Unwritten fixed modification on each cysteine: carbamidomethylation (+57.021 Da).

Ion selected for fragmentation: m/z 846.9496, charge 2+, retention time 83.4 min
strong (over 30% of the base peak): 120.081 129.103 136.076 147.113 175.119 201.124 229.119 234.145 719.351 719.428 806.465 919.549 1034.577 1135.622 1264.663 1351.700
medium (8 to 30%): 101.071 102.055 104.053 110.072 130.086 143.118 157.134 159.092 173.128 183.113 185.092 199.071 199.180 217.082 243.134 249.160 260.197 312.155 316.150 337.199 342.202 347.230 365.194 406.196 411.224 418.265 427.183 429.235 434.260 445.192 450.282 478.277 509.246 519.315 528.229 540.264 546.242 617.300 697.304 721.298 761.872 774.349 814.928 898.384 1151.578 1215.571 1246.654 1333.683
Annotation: 147.113 [y_1+ +K] | 260.197 [y_2+ +I] | 347.230 [y_3+ +S] | 418.265 [y_4+ +A] | 519.315 [y_5+ +T] | 719.428 [y_7+ +SL] | 806.465 [y_8+ +S] | 919.549 [y_9+ +L] | 1034.577 [y_10+ +D] | 1135.622 [y_11+ +T] | 1264.663 [y_12+ +E] | 1351.700 [y_13+ +S] | 229.119 [b_2+ +LD] | 342.202 [b_3+ +I] | 429.235 [b_4+ +S] | 774.349 [b_7+ +ETD] | 129.103 [y_1-H2O+] | 130.086 [y_1-NH3+] | 1246.654 [y_12-H2O+] | 1333.683 [y_13-H2O+] | 411.224 [b_4-H2O+] | 540.264 [b_5-H2O+] | 201.124 [a_2+] | 199.071 [SE-H2O internal] | 217.082 [SE internal] | 316.150 [DIS internal] | 445.192 [DISE internal] | 102.055 [immonium E]
Call: LDISETDLSSLTASIK (prob. 99%)
Modifications: none
Formula: C72H125N17O29
Monoisotopic mass: 1691.8829 Da
Backbone bonds with an ion: 13 of 15
Species: Homo sapiens
Neutral mass: 1691.885 Da
Residues the ladder does not order: L1-D2, S10-L11

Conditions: In terms of species, the sample is from Homo sapiens. Recorded for this sample: material: kidney tissue; method: LC-MS/MS, Q Exactive HF. Fragmentation was carried out by HCD.